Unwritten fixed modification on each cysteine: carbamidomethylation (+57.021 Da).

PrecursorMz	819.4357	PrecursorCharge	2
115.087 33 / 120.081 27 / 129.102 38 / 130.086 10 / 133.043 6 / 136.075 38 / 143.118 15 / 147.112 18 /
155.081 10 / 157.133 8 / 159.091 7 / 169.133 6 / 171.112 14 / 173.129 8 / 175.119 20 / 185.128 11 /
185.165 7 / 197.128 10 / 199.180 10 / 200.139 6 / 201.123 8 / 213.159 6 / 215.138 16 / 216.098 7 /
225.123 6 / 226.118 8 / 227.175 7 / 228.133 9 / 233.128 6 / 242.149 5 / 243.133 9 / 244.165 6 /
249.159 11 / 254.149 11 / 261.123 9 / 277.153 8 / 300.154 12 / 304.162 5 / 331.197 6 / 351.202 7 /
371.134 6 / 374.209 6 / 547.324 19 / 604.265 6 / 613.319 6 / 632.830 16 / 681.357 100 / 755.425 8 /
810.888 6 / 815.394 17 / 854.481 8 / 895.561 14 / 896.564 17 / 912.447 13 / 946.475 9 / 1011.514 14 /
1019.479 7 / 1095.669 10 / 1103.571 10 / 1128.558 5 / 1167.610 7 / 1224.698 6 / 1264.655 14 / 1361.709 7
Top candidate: YLPPGVVYSDFGPVK
Estimated confidence: 0.99
Chemical formula: C80H116N16O21 | Calculated monoisotopic mass: 1636.8501 Da | Share of listed intensity explained: 46% | Bond coverage: 7 of 14 | Organism: Moorella thermoacetica | Measured neutral mass: 1636.857 Da
Peak assignments: y1 at 147.112 | y5 at 547.324 | y8 at 912.447 | y9 at 1011.514 | y11 at 1167.610 | y12 at 1264.655 | y12(2+) at 632.830 | y13 at 1361.709 | y13(2+) at 681.357 | b2 at 277.153 | b3 at 374.209 | y1-H2O at 129.102 | y1-NH3 at 130.086 | a2 at 249.159 | internal PGV at 254.149 | internal PPGV at 351.202 | imm F at 120.081 | imm Y at 136.075
Apparently also in the isolation window: ELGLEAQPQILLSPK (2+, m/z 818.47): b2 at 243.133 | y2 at 244.165 | b3 at 300.154 | y3 at 331.197 | b6 at 613.319 | y8 at 895.561

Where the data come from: The sample derives from Moorella thermoacetica ATCC 39073. Sample details: strain: ATCC 39073; material: spores; treatment: sporulation at 55 °C; medium: meat liver agar; extract: total spore protein extract. Proteolytic enzyme: trypsin. Run on Exactive Plus, fragmented with HCD.